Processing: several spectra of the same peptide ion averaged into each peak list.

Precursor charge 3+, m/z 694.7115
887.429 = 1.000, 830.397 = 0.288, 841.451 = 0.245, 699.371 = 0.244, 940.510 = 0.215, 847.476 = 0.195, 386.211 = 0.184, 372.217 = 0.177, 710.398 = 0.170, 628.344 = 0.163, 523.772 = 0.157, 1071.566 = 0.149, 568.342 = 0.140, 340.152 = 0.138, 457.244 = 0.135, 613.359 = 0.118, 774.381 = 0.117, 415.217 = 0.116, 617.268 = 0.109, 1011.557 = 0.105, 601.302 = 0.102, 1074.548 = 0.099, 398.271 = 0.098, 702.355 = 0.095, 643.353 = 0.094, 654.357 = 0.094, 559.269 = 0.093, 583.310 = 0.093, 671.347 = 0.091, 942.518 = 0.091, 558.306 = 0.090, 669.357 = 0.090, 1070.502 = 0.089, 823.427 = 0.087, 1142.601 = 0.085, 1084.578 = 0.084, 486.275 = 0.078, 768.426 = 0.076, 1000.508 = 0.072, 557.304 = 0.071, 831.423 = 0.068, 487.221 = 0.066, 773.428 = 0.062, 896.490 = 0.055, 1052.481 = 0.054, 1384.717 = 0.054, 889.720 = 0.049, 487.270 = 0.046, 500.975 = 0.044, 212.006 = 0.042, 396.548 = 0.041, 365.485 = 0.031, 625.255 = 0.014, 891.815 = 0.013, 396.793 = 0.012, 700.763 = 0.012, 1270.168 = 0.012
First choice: AVMLAAAAAAVAAIGGAGAAMAGPK (99%)
Modified residues: none; Elemental formula: C90H156N26O26S2; Residues whose order the peaks leave open: A1-L4, G16-A17, G18-M21, A22-K25
Explained peaks: y4 at 372.217 | b4 at 415.217 | b5 at 486.275 | b5 13C at 487.270 | b6 at 557.304 | b7 at 628.344 | b8 at 699.371 | y8 at 702.355 | b10-H2O at 823.427 | y10 at 830.397 | b10 at 841.451 | y11 at 887.429 | b11 at 940.510 | y12 at 1000.508 | b12 at 1011.557 | y13 at 1071.566 | y14 at 1142.601

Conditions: The sample analysed here came from Zea mays. Fragmentation type: CID.